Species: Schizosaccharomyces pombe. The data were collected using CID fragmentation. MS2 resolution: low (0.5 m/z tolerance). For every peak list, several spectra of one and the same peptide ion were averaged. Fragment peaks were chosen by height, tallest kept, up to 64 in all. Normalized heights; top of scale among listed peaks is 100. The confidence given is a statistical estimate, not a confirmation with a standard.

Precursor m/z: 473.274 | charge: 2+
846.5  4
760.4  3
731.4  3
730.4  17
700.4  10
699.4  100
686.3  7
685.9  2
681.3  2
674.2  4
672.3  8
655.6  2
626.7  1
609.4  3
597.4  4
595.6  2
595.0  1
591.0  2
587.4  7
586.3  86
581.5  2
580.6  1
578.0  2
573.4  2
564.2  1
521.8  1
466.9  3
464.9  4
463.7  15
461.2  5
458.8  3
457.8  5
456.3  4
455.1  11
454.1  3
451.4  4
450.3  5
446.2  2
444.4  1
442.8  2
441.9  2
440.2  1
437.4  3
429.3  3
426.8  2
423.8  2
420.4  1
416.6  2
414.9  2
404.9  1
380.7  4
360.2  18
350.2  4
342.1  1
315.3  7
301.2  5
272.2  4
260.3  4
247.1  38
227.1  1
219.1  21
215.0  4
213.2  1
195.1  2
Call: VFLPNDLK
Estimated confidence: 95%
Modifications: none
Molecular formula: C45H72N10O12
Backbone bonds with an ion: 4 of 7
Protein: ATP-dependent RNA helicase mtr4 (mtr4, O14232)
Protein's organism: Schizosaccharomyces pombe
Stretches of unproven order: P4-D6, L7-K8
Explained peaks: {"260.3": "y2", "586.3": "y5", "699.4": "y6", "350.2": "y6²⁺", "846.5": "y7", "247.1": "b2", "360.2": "b3", "686.3": "b6", "219.1": "a2", "429.3": "a4", "587.4": "y5 M+1", "700.4": "y6 M+1"}